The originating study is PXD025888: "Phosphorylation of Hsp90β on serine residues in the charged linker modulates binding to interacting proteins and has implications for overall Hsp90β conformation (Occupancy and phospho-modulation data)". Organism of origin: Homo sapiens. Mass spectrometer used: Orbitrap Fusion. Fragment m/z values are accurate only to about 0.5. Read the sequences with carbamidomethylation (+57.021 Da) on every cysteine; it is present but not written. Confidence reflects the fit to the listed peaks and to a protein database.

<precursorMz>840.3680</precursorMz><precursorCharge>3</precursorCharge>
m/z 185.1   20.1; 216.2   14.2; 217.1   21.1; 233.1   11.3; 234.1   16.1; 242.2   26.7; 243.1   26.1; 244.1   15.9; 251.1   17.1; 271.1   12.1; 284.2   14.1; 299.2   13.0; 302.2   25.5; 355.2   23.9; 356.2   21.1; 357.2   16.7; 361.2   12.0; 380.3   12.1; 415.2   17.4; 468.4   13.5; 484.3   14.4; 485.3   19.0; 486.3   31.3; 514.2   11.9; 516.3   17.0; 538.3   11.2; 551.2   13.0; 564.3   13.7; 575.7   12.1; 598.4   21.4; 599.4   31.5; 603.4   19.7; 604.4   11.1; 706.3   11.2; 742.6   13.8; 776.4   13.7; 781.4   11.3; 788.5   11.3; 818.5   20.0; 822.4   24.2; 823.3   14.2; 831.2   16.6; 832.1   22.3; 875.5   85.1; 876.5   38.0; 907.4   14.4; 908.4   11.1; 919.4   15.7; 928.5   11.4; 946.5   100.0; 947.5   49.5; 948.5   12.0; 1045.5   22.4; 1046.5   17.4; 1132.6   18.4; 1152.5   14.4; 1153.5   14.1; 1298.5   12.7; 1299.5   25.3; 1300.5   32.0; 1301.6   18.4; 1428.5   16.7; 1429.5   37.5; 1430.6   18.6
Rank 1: YSQGDDDGSSSSGGSSVAGSQSTLFK[+8.0142] (0.99)
Molecular formula: C95[13C]6H155N27[15N]2O46
Precursor mass error: -0.1 ppm
Cleavages seen: 13 of 25
Observed mass: 2518.082 Da
Order not shown by the fragments: Y1-S2, Q3-D5, G8-G14, S20-Q21, F25-K26
Matched peaks:
302.2  y2
415.2  y3
516.3  y4
603.4  y5
818.5  y7
875.5  y8
946.5  y9
1045.5  y10
1132.6  y11
251.1  b2
551.2  b5
781.4  b7
1300.5  b14
284.2  y2-H2O
928.5  y9-H2O
233.1  b2-H2O
361.2  b3-H2O
907.4  b9-H2O
876.5  y8 isotope
947.5  y9 isotope
1046.5  y10 isotope
1301.6  b14 isotope